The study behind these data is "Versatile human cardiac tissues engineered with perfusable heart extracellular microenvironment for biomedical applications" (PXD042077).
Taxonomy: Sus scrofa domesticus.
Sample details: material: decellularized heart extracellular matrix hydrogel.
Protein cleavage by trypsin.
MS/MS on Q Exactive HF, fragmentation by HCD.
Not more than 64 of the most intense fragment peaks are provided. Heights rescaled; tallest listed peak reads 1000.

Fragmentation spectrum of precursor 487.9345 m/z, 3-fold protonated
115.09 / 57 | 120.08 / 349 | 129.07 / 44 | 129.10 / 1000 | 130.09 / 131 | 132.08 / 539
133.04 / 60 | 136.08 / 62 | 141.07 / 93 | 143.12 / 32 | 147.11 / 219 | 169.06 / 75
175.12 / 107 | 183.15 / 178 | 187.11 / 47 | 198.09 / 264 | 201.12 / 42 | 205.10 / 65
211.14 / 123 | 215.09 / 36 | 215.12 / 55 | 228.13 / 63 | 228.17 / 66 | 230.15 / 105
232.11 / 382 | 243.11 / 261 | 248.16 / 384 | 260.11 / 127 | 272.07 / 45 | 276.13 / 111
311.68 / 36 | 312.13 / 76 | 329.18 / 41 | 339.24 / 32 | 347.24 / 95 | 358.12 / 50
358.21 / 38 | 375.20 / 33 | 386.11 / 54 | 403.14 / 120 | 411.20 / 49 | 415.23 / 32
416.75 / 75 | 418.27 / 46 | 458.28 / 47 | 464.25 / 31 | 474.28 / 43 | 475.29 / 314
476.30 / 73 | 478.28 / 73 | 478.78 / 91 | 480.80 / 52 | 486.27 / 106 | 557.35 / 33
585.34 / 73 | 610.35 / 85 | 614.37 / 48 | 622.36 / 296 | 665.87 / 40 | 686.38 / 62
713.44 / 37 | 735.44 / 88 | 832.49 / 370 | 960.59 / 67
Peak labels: 147.11 = y(1) +K | 248.16 = y(2) +T | 418.27 = y(4) +AV | 475.29 = y(5) +G | 622.36 = y(6) +F | 311.68 = y(6)(2+) | 735.44 = y(7) +L | 832.49 = y(8) +P | 416.75 = y(8)(2+) | 960.59 = y(9) +K | 480.80 = y(9)(2+) | 610.35 = y(11)(2+) +C(+57.02)V | 243.11 = b(2) +(+57.02)-GQ | 403.14 = b(3) +C(+57.02) | 129.10 = y(1)-18 | 130.09 = y(1)-17 | 230.15 = y(2)-18 | 201.12 = y(4)-17(2+) | 665.87 = y(12)-17(2+) | 386.11 = b(3)-17 | 215.12 = a(2) | 129.07 = int(GA) | 183.15 = int(PL-28) | 205.10 = int(FG) | 211.14 = int(PL) | 228.13 = int(GAV) | 228.17 = int(VK) | 232.11 = int(C(+57.02)V-28) | 260.11 = int(C(+57.02)V) | 276.13 = int(FGA) | 329.18 = int(GAVT) | 339.24 = int(KPL) | 358.21 = int(PLF) | 375.20 = int(FGAV) | 415.23 = int(PLFG) | 585.34 = int(PLFGAV) | 120.08 = immonium F | 133.04 = immonium C(cam)
Peptide matches:
  (+57.02)-GQC(+57.02)VKPLFGAVTK, probability 0.70
Measured neutral mass: 1460.782 Da